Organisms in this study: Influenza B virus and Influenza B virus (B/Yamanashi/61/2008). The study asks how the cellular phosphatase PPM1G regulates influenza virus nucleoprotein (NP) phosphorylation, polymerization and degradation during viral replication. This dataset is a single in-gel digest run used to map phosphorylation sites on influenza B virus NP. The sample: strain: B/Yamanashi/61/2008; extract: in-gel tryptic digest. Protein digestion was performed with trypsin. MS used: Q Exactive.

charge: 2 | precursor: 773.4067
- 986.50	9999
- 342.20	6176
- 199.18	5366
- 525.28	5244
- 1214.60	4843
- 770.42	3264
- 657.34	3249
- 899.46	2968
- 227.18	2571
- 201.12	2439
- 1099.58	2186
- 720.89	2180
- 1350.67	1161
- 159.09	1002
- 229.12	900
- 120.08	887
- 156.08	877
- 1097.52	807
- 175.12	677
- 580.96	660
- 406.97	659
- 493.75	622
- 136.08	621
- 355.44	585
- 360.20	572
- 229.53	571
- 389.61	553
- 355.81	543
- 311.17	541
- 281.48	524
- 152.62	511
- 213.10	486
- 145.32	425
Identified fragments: none made
Ranking: none found